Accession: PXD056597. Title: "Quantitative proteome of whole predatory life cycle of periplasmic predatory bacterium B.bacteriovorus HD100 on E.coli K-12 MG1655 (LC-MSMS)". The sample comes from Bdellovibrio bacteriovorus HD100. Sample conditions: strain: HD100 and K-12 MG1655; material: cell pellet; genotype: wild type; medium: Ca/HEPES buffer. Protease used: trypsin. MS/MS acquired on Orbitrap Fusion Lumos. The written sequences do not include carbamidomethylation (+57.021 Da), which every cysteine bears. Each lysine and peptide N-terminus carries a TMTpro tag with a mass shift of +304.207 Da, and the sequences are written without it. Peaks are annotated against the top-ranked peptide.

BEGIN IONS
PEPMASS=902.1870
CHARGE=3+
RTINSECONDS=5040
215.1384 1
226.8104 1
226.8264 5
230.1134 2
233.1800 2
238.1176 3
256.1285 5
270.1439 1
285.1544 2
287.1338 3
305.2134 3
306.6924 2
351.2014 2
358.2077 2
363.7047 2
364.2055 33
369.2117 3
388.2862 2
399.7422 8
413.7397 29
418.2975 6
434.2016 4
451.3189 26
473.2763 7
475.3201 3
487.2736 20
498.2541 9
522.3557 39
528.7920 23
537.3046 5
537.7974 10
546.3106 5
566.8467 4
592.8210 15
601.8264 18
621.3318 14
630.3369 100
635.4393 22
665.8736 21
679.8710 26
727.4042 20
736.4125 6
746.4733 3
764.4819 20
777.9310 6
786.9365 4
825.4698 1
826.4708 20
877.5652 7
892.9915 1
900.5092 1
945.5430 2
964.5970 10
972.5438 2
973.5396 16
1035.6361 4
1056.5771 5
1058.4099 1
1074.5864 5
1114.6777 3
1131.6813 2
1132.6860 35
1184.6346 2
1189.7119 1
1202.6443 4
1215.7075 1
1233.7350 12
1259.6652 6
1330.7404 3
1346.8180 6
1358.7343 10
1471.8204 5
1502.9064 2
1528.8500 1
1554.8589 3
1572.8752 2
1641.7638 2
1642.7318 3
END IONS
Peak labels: y1 451.3189; y2 522.3557; y3 635.4393; y4 764.4819; y5 877.5652; y6 964.5970; y7 1035.6361; y8 1132.6860; y8^2 566.8467; y9 1233.7350; y10 1346.8180; y12 1502.9064; b1 418.2975; b2 475.3201; b3^2 306.6924; b4 727.4042; b4^2 364.2055; b5 826.4708; b5^2 413.7397; b6 973.5396; b6^2 487.2736; b7 1074.5864; b7^2 537.7974; b8 1202.6443; b8^2 601.8264; b9 1259.6652; b9^2 630.3369; b10 1358.7343; b10^2 679.8710; b11 1471.8204; b11^2 736.4125; b12 1572.8752; b12^2 786.9365; y4-18 746.4733; y8-18 1114.6777; b7-18 1056.5771; b7-18^2 528.7920; b8-18 1184.6346; b8-18^2 592.8210; b9-18^2 621.3318; b12-18 1554.8589; b12-18^2 777.9310; a6 945.5430; a10 1330.7404; IT internal 215.1384; TQ internal 230.1134; PAS-18 internal 238.1176; PAS internal 256.1285; TPA internal 270.1439; QGV internal 285.1544; TQG internal 287.1338; PASL internal 369.2117; FTQG internal 434.2016; PASLE internal 498.2541; cleaved tag 305.2134
Putative peptide: LGHDVFTQGVITPASLEIAK, 99%
Theoretical neutral mass: 2703.5456 Da; Precursor error: -2.4 ppm; Protein match: Ppx protein (ppx, Q6MP50); Organism: Bdellovibrio bacteriovorus; Neutral mass: 2703.539 Da